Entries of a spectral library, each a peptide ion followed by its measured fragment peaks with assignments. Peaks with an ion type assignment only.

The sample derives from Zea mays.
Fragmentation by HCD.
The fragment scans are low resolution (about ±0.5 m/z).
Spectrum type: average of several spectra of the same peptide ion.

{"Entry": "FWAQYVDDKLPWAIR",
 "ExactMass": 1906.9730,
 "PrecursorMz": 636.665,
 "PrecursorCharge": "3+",
 "msms": [[136.04, 0.12, "immonium Y"], [159.10, 0.16, "immonium W"], [175.14, 0.70, "y(1)+"], [288.19, 0.08, "y(2)+"], [306.23, 0.38, "a(2)+"], [321.82, 0.09, "y(5)++"], [334.21, 0.24, "b(2)+"], [359.24, 0.10, "y(3)+"], [545.42, 0.08, "y(4)+"], [607.04, 0.08, "y(10)++"], [642.50, 1.00, "y(5)+"], [643.44, 0.20, "y(5)+ 13C"], [688.45, 0.14, "y(11)++"], [755.56, 0.27, "y(6)+"], [756.57, 0.07, "y(6)+ 13C"], [788.15, 0.48, "y(13)++"], [881.15, 0.09, "y(14)++"], [883.63, 0.22, "y(7)+"], [884.66, 0.07, "y(7)+ 13C"], [998.64, 0.15, "y(8)+"], [1113.72, 0.36, "y(9)+"], [1114.69, 0.13, "y(9)+ 13C"], [1212.76, 0.17, "y(10)+"], [1213.82, 0.08, "y(10)+ 13C"], [1375.88, 0.15, "y(11)+"], [1376.87, 0.08, "y(11)+ 13C"]]}
Match probability: 99%